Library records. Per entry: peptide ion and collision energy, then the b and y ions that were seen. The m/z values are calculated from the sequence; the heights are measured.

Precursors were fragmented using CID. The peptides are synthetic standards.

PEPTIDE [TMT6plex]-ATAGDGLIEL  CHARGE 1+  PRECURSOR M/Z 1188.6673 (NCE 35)
374.229 10 y3
402.255 60 b2
473.292 90 b3
530.314 50 b4
645.341 999 b5
702.362 220 b6
787.420 190 y8
815.446 709 b7
888.467 20 y9
928.530 829 b8
1057.573 919 b9

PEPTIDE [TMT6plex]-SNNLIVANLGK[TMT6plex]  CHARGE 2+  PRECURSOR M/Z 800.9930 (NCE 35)
317.202 70 b1
376.276 170 y1
431.245 100 b2
433.297 430 y2
545.288 470 b3
546.381 380 y3
642.896 20 y10^2
658.372 909 b4
660.424 470 y4
731.461 929 y5
771.456 999 b5
830.530 959 y6
870.525 669 b6
941.562 320 b7
943.614 599 y7
1055.605 270 b8
1056.698 310 y8
1168.689 200 b9
1170.741 110 y9
1225.710 90 b10
1284.784 90 y10

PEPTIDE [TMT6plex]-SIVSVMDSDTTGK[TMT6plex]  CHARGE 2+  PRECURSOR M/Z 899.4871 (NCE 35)
317.202 180 b1
376.276 60 y1
430.286 390 b2
433.297 120 y2
529.355 480 b3
534.345 60 y3
616.387 420 b4
635.393 899 y4
684.848 20 y11^2
715.455 360 b5
750.419 120 y5
837.452 999 y6
846.496 280 b6
952.478 300 y7
961.523 809 b7
1048.555 70 b8
1083.519 659 y8
1163.582 509 b9
1182.587 200 y9
1264.629 60 b10
1269.619 549 y10
1365.677 50 b11
1368.688 250 y11
1422.698 40 b12
1481.772 80 y12

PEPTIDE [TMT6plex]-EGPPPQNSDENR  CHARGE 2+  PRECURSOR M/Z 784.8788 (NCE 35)
289.162 290 y2
359.213 539 b1
416.234 400 b2
418.204 599 y3
480.212 50 y8^2
513.287 340 b3
528.739 70 y9^2
533.231 40 y4
577.265 110 y10^2
605.776 30 y11^2
610.340 90 b4
620.263 140 y5
707.393 80 b5
734.306 130 y6
835.451 290 b6
862.365 20 y7
949.494 220 b7
959.418 250 y8
1036.526 80 b8
1056.470 340 y9
1151.553 999 b9
1153.523 579 y10
1210.545 829 y11
1280.596 340 b10
1394.639 160 b11

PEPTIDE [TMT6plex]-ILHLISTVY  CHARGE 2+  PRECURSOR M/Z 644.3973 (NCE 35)
281.150 69 y2
343.254 241 b1
353.744 482 b4^2
410.286 999 b5^2
453.802 276 b6^2
456.338 310 b2
469.229 69 y4
473.274 103 y8^2
504.326 379 b7^2
553.860 620 b8^2
593.397 172 b3
706.481 207 b4
819.565 413 b5
906.597 69 b6

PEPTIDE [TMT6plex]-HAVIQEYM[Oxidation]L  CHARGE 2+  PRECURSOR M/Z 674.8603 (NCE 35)
279.137 70 y2
367.229 20 b1
389.742 20 b5^2
438.266 20 b2
442.201 70 y3
454.264 150 b6^2
535.795 350 b7^2
537.335 130 b3
571.243 20 y4
609.313 999 b8^2
650.419 190 b4
699.302 60 y5
778.477 160 b5
812.386 50 y6
907.520 190 b6
982.491 10 y8
1070.583 200 b7

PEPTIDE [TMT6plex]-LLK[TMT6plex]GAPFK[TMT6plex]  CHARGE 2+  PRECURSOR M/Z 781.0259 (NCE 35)
343.254 150 b1
376.276 260 y1
435.812 20 b4^2
456.338 150 b2
471.331 50 b5^2
519.857 10 b6^2
523.344 40 y2
553.360 140 y6^2
593.392 60 b7^2
609.902 400 y7^2
620.397 999 y3
691.434 150 y4
748.456 649 y5
813.596 460 b3
870.618 190 b4
941.655 729 b5
1038.708 10 b6
1105.713 280 y6
1185.776 170 b7
1218.797 260 y7

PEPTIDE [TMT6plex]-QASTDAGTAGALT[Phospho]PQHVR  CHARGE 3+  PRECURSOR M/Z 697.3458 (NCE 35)
270.156 10 y4^2
274.187 60 y2
318.682 90 y5^2
358.229 60 b1
409.189 40 y6^2
411.246 140 y3
429.266 80 b2
465.731 50 y7^2
501.250 80 y8^2
516.298 220 b3
529.761 130 y9^2
539.305 80 y4
565.279 160 y10^2
615.803 110 y11^2
617.346 100 b4
636.358 999 y5
644.314 140 y12^2
679.832 260 y13^2
732.373 360 b5
737.346 50 y14^2
787.870 30 y15^2
803.410 230 b6
817.372 230 y6
831.386 30 y16^2
860.431 240 b7
866.904 40 y17^2
908.925 140 b16^2
930.456 300 y7
958.459 330 b17^2
961.479 210 b8
1001.493 90 y8
1032.516 240 b9
1058.514 280 y9
1089.537 90 b10
1129.551 70 y10
1160.574 110 b11
1230.599 10 y11
1273.659 40 b12
1358.658 20 y13

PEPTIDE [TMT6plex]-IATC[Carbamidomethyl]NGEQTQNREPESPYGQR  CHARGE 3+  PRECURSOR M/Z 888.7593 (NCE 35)
343.254 120 b1
360.199 30 y3
414.291 110 b2
467.225 10 y8^2
515.339 130 b3
523.262 20 y4
531.746 30 y9^2
609.797 20 y10^2
620.315 140 y5
666.818 40 y11^2
675.370 80 b4
707.347 559 y6
730.847 70 y12^2
781.371 90 y13^2
789.413 100 b5
801.896 250 b12^2
836.390 190 y7
845.401 649 y14^2
846.434 240 b6
866.418 999 b13^2
914.944 80 b14^2
933.442 490 y8
938.433 70 y16^2
975.477 270 b7
979.465 619 b15^2
995.454 100 y17^2
1022.981 250 b16^2
1062.485 130 y9
1075.469 80 y18^2
1103.535 80 b8
1125.993 220 y19^2
1153.039 160 b18^2
1161.512 759 y20^2
1181.550 100 b19^2
1204.583 30 b9
1218.586 140 y10
1245.579 200 b20^2
1332.641 50 b10
1446.684 10 b11
1602.786 10 b12

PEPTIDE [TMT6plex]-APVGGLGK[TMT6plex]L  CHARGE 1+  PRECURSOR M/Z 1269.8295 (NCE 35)
489.360 20 y2
497.328 20 b3
546.381 60 y3
554.350 20 b4
611.371 30 b5
659.465 20 y4
716.487 50 y5
724.456 50 b6
773.508 150 y6
781.477 30 b7
872.577 20 y7
969.629 999 y8
1138.735 410 b8

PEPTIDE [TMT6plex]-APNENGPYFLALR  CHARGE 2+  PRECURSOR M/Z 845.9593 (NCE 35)
301.207 300 b1
359.240 50 y3
472.324 50 y4
512.303 60 b3
619.393 50 y5
641.346 170 b4
647.333 10 y11^2
695.859 170 y12^2
755.389 160 b5
782.456 20 y6
812.410 110 b6
879.509 150 y7
936.530 220 y8
1050.573 310 y9
1072.526 120 b8
1179.616 90 y10
1219.594 80 b9
1293.659 40 y11
1332.679 90 b10
1390.711 999 y12
1403.716 70 b11
1516.800 110 b12

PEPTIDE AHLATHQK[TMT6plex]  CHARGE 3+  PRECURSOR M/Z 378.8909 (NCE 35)
209.103 230 b2
252.671 30 y2^2
316.169 50 b6^2
321.200 70 y3^2
322.187 80 b3
371.724 30 y4^2
407.243 140 y5^2
463.785 999 y6^2
494.272 10 b5
504.334 110 y2
532.314 20 y7^2
631.331 30 b6

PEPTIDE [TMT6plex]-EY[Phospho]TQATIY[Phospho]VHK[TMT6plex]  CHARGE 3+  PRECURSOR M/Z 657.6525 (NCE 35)
257.171 250 y2^2
306.705 100 y3^2
359.213 50 b1
376.276 539 y1
428.220 709 y4^2
484.762 500 y5^2
513.335 999 y2
535.286 579 y6^2
570.804 140 y7^2
602.242 70 b2
612.403 320 y3
634.834 20 y8^2
685.358 70 y9^2
703.290 80 b3
798.341 300 b10^2
806.872 10 y10^2
831.349 290 b4
855.433 380 y4
902.386 440 b5
968.517 70 y5
1003.434 80 b6
1069.564 20 y6
1116.518 40 b7
1359.547 40 b8
1458.616 50 b9